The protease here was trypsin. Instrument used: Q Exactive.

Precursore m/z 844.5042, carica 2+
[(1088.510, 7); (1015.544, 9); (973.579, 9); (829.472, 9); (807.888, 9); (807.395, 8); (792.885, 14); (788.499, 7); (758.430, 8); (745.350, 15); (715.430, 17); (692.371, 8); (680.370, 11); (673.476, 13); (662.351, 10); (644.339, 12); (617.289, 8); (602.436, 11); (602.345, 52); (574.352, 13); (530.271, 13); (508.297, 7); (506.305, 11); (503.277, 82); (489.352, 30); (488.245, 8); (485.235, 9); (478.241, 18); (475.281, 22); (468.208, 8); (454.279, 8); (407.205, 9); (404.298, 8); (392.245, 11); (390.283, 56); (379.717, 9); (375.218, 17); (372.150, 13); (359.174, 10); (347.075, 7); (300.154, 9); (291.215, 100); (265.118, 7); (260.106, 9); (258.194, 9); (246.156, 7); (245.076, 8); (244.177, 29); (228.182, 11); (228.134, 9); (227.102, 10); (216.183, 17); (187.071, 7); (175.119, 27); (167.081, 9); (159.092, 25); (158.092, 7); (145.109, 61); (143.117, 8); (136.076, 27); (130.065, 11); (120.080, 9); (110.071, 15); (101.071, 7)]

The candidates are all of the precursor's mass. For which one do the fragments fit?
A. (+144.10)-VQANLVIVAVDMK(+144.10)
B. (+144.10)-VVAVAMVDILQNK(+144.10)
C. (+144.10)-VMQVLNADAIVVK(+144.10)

Final answer: C, (+144.10)-VMQVLNADAIVVK(+144.10).

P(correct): 0.99
Fragment assignments: y1 (291.215), b3 (503.277), whole tag (145.109), y2 (390.283), b4 (602.345), y3 (489.352), b1 (244.177), a3 (475.281), b5 (715.430), a1 (216.183), b2 (375.218), y5 (673.476), int(NADA) (372.150), a4 (574.352), y4 (602.436), int(MQV) (359.174), int(MQ) (260.106), int(DAI) (300.154), b8 (1015.544), int(QV) (228.134), y8 (973.579), b6 (829.472), int(AD) (187.071), immonium Q (101.071), y6 (788.499)